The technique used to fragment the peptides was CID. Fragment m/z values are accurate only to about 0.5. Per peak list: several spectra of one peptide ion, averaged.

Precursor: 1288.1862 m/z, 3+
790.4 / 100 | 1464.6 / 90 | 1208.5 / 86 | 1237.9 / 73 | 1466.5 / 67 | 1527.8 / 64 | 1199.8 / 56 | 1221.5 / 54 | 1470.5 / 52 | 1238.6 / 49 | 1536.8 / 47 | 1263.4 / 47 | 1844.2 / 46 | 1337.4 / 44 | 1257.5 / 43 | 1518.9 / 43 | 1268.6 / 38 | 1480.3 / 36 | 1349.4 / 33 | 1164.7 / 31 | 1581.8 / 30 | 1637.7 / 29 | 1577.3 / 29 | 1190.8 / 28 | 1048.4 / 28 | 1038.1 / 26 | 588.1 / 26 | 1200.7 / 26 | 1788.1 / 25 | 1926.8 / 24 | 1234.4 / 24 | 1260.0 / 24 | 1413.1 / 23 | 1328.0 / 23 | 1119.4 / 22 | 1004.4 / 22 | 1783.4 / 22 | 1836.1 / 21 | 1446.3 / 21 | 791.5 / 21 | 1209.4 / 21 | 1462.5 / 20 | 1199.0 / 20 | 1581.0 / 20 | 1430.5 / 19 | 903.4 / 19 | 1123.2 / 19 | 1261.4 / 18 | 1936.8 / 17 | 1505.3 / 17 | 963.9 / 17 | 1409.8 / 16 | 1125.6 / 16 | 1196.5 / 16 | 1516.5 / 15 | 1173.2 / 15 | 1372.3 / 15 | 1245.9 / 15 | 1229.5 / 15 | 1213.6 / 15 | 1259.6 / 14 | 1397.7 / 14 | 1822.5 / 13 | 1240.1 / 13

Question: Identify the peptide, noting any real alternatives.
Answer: TVAQQHEEDGIEEDDDDDDEIDDDDTISDWNLR
Reliability: almost certain

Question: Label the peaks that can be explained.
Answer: {"588.1": "y4", "790.4": "y6", "903.4": "y7", "963.9": "b17++", "1004.4": "y8", "1119.4": "y9", "1199.0": "y20++", "1199.8": "b21++", "1208.5": "b11", "1209.4": "b11 isotope", "1221.5": "y31+++", "1234.4": "y10", "1257.5": "b22++", "1263.4": "y21++", "1328.0": "y22++", "1337.4": "b12", "1349.4": "y11", "1372.3": "b24++", "1413.1": "y24++", "1430.5": "b25++", "1464.6": "y12", "1466.5": "b13", "1470.5": "y25++", "1480.3": "b26++", "1536.8": "b27++", "1581.0": "b28++", "1581.8": "b14", "1788.1": "b31++", "1926.8": "b17", "1936.8": "y16"}

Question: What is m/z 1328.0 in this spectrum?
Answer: The peak at m/z 1328.0 comes from y22++, that is, the last 22 residues (EEDDDDDDEIDDDDTISDWNLR), charge 2+.

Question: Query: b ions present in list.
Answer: b11, b12, b13, b14, b17, b21, b22, b24, b25, b26, b27, b28 and b31.

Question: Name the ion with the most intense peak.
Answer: Identity of m/z 790.4: y6 - the last 6 residues (SDWNLR), charge 1+.